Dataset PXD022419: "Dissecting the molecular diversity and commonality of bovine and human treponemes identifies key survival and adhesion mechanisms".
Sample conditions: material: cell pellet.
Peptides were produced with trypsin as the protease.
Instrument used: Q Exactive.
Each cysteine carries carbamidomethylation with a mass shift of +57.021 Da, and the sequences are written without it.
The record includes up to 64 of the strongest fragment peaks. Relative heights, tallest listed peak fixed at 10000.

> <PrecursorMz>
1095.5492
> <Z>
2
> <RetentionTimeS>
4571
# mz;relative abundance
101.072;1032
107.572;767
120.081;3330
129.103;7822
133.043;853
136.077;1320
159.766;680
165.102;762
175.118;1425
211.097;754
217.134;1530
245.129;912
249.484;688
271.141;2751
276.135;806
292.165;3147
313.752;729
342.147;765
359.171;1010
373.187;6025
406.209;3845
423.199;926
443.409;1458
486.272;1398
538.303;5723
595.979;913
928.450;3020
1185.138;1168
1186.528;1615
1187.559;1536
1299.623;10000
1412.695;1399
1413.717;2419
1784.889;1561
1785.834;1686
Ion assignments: 175.118 y1 +R, 538.303 y4 +ISY, 928.450 y8, 1186.528 y10 +EE, 1299.623 y11 +L, 1412.695 y12 +I, 1784.889 y15 +PFQ, 292.165 b2 +YK, 406.209 b3 +N, 217.134 int. PF-CO, 245.129 int. PF, 276.135 int. FQ, 359.171 int. NPF, 373.187 int. PFQ, 486.272 int. PFQI, 101.072 immonium Q, 120.081 immonium F, 136.077 immonium Y
Possible identities:
  YKNPFQILEEGAFDISYR (prob. 0.90)
Mods: none
Elemental formula: C102H148N24O30
Precursor mass error: +2.1 ppm
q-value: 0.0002
Source protein: Ig-like domain-containing protein (TPHV1_120073, A0A0B7GQT3)
Residues whose order the peaks leave open: Y1-K2, P4-Q6, G11-D14, I15-Y17